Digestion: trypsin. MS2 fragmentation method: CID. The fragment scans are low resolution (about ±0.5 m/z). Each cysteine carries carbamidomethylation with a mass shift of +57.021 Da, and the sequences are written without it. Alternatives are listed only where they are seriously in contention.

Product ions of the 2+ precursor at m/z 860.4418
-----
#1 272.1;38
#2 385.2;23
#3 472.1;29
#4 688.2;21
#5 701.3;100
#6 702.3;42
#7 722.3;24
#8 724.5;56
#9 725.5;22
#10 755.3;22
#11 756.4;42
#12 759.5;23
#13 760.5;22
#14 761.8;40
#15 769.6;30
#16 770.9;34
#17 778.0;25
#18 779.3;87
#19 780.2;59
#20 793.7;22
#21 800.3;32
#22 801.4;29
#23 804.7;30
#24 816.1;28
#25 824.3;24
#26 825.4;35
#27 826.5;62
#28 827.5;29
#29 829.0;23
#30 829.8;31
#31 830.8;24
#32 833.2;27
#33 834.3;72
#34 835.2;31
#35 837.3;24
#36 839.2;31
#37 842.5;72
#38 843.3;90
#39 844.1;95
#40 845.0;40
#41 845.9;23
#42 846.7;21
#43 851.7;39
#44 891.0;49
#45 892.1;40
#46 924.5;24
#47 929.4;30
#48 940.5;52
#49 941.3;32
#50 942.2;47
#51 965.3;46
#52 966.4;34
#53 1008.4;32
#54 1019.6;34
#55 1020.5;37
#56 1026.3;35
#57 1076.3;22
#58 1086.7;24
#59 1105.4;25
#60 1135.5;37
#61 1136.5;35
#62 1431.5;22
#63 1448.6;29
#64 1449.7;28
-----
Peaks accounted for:
- y2, 272.1
- y3, 385.2
- b4 or y4, 472.1
- y6, 722.3
- b7, 755.3
- y7, 779.3
- precursor-H2O++, 851.7
- b8-NH3, 924.5
- y8, 965.3
- y8 M+1, 966.4
- y10, 1135.5
- b13-NH3, 1431.5
- b13, 1448.6
- b13 M+1, 1449.7
Peptide: EINDLGLWGSYSIPR 0.99
Precursor error: +3.6 ppm